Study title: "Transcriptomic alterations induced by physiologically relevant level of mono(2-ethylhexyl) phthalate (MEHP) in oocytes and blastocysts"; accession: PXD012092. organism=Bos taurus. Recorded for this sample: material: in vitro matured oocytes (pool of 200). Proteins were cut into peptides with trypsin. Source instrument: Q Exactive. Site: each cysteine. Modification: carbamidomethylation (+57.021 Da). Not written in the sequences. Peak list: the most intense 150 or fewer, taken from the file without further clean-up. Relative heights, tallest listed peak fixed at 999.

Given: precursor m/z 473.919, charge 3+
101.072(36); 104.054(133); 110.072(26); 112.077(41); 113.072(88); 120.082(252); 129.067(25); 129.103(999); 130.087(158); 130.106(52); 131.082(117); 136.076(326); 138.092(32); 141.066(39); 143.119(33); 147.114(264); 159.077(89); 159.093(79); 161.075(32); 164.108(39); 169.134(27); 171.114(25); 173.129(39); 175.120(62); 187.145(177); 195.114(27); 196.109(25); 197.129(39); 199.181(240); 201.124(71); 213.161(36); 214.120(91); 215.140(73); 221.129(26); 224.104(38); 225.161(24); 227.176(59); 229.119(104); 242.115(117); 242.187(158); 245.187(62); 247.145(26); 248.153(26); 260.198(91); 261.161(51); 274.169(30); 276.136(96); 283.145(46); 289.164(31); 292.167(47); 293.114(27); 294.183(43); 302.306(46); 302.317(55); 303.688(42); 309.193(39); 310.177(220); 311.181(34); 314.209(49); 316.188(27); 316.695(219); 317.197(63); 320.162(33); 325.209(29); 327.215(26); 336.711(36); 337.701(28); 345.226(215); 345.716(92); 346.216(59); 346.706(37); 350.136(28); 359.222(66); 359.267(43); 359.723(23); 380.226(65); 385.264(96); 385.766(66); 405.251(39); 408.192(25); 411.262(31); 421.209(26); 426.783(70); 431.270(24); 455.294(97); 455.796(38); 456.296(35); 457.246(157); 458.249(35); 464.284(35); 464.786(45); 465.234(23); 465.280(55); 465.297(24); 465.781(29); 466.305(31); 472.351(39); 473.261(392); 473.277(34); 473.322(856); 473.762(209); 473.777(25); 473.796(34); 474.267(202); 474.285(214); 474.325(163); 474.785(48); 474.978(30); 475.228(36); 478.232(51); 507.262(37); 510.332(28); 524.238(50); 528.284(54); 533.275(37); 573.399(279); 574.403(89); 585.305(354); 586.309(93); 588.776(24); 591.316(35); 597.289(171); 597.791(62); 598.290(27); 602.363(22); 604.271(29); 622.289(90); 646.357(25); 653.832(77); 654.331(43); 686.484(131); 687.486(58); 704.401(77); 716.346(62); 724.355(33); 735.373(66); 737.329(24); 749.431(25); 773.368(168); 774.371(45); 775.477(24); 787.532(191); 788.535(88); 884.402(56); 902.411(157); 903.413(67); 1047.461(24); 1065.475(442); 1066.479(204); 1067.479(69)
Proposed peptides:
#1 ILKYEGMGAFYK (very strong)
Mods: none
Calculated mass: 1418.7268 Da
Share of listed intensity explained: 41%
Order not shown by the fragments: none
Fragment assignments: 129.103 y1-H2O+, 1065.475 y9+, 585.305 y5+, 136.076 immonium Y, 147.114 y1+, 120.082 immonium F, 199.181 a2+, 310.177 y2+, 1066.479 y9+ iso1, 597.289 y10++, 773.368 y7+, 130.087 y1-NH3+, 902.411 y8+, 457.246 y3+, 104.054 immonium M, 276.136 internal-GAF, 586.309 y5+ iso1, 653.832 y11++, 704.401 b6+, 1067.479 y9+ iso2, 903.413 y8+ iso1, 716.346 y6+, 597.791 y10++ iso1, 227.176 b2+, 884.402 y8-H2O+, 528.284 y4+, 130.106 y1-H2O+ iso1, 478.232 internal-KYEG, 524.238 y9-H2O++, 292.167 y2-H2O+, 774.371 y7+ iso1, 654.331 y11++ iso1, 405.251 internal-LKY, 458.249 y3+ iso1, 311.181 y2+ iso1, 350.136 internal-YEG, 169.134 b3-H2O++, 598.290 y10++ iso2, 421.209 internal-KYE, 588.776 y10-NH3++, 1047.461 y9-H2O+